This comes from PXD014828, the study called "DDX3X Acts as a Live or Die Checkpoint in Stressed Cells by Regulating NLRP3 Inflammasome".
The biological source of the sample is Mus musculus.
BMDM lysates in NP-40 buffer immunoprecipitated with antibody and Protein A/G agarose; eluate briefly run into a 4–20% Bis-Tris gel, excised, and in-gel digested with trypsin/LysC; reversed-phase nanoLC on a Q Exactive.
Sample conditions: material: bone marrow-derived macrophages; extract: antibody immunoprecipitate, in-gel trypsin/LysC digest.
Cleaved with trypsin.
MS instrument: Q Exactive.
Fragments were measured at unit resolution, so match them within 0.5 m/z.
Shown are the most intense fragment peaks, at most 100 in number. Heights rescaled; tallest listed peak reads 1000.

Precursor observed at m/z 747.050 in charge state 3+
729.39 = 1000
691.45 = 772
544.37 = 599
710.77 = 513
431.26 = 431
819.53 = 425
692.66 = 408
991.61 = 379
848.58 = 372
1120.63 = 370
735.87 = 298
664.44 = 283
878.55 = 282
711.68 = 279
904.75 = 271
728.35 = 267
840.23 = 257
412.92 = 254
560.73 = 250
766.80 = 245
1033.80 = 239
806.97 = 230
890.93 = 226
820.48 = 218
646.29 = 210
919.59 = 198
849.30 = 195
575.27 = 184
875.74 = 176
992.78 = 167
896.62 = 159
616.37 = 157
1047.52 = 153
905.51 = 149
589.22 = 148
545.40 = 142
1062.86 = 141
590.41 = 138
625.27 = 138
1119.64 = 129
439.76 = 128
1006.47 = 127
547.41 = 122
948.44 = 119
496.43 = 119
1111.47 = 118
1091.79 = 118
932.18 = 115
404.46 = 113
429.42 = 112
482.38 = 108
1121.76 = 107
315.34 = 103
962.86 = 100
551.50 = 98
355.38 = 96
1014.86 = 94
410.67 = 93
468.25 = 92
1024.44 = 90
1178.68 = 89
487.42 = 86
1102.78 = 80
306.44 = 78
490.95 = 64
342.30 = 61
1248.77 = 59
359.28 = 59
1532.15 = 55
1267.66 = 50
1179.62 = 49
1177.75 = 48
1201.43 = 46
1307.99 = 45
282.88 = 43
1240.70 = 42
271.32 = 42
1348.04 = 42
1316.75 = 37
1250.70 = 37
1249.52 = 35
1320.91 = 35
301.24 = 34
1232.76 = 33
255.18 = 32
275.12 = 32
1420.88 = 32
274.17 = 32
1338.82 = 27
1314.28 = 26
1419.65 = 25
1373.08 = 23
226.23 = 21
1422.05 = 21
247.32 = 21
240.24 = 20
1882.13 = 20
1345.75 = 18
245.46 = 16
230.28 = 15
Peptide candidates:
* DWNVDLIPKFLMANGQLVK + a potassium ion in place of a proton (+37.956 Da) (site open) (prob. 0.90)
Neutral mass: 2238.128 Da
Peak labels: 359.28 y3; 544.37 y5; 729.39 y7; 1120.63 y10; 1248.77 y11; 1345.75 y12; 1062.86 y18 2+; 991.61 b8; 496.43 b8 2+; 1119.64 b9; 848.58 b14 2+; 1047.52 b18 2+; 342.30 y3-NH3; 551.50 b9-H2O 2+; 932.18 b16-H2O 2+; 274.17 a2; 487.42 y4 or y9 2+; 560.73 y10 2+ or b9 2+; 545.40 y5 isotope; 992.78 b8 isotope; 1121.76 y10 isotope